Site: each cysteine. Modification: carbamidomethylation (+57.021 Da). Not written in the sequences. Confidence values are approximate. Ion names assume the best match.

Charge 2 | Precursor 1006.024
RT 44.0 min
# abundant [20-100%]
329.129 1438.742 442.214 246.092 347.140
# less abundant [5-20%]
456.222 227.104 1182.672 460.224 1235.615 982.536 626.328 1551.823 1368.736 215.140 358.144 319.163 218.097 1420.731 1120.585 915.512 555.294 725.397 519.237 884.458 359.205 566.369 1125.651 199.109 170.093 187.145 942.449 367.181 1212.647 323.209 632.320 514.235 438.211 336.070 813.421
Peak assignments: y3 +N(+0.98)GK 319.163, y4 +H 456.222, y5 +V 555.294, y6 +A 626.328, y7 +V 725.397, y10 +GSI 982.536, y12 +MV 1212.647, y14 +PE 1438.742, y15 +I 1551.823, b2 +NM 246.092, b3 +T 347.140, b4 +I 460.224, y4-H2O 438.211, y14-H2O 1420.731, b3-H2O 329.129, b4-H2O 442.214, a2 218.097, int(TI-CO) 187.145, int(PE-CO) 199.109, int(TI) 215.140, int(PE) 227.104, int(PEM) 358.144, int(PEMVG) 514.235
Candidate sequences:
- NMTIIPEMVGSIVAVHN(+0.98)GK - probable, 90%
Formula: C87H147N23O27S2; Intensity explained: 79%; Taxon: Plasmodium falciparum

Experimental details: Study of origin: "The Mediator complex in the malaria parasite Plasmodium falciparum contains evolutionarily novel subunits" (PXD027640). The analysed material came from Plasmodium falciparum 3D7. Proteolytic enzyme: trypsin. Instrument = Q Exactive.